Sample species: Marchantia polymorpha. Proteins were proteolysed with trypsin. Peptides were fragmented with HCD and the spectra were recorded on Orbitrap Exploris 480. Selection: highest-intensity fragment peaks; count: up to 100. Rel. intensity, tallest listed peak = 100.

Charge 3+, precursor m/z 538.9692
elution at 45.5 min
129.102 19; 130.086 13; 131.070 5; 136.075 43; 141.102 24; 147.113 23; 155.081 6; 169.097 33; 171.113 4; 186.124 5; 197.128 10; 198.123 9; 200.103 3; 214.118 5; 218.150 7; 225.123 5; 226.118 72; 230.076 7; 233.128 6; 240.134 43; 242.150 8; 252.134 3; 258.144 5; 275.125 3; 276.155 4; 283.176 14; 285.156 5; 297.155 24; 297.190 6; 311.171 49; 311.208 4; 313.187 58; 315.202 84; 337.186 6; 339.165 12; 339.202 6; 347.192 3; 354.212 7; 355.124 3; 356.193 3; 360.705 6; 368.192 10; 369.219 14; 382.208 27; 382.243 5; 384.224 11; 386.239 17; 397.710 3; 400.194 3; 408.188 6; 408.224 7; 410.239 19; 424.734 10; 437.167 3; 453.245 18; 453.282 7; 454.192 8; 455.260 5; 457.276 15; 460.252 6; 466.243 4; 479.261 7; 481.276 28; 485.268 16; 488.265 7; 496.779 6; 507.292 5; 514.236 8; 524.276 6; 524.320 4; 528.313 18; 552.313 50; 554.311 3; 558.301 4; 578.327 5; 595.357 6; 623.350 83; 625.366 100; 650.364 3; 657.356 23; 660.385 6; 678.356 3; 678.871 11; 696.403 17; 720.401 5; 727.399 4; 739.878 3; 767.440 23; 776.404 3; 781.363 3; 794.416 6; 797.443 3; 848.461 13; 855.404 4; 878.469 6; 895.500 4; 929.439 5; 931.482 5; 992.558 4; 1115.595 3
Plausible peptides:
1) APAAAVAAPQAAPAAAPAK, confident, 98%
Modifications: none | Bond coverage: 17 of 18 | Order not shown by the fragments: A1-P2
Identified fragments: 147.11 is y1 | 218.15 is y2 | 315.20 is y3 | 386.24 is y4 | 457.28 is y5 | 528.31 is y6 | 625.37 is y7 | 313.19 is y7^2+ | 696.40 is y8 | 767.44 is y9 | 384.22 is y9^2+ | 895.50 is y10 | 992.56 is y11 | 496.78 is y11^2+ | 169.10 is b2 | 240.13 is b3 | 311.17 is b4 | 382.21 is b5 | 481.28 is b6 | 552.31 is b7 | 623.35 is b8 | 720.40 is b9 | 848.46 is b10 | 129.10 is y1-18 | 130.09 is y1-17 | 297.19 is y3-18 | 878.47 is y10-17 | 488.27 is y11-17^2+ | 141.10 is a2 | 283.18 is a4 | 354.21 is a5 | 453.28 is a6 | 524.32 is a7 | 595.36 is a8 | 171.11 is internal AV | 198.12 is internal PQ-28 | 200.10 is internal QA | 214.12 is internal AAA | 226.12 is internal PQ | 242.15 is internal AAV | 297.16 is internal APQ | 339.20 is internal VAAP | 368.19 is internal AAPQ | 408.22 is internal PAAAP | 410.24 is internal PAAAV | 479.26 is internal PAAAPA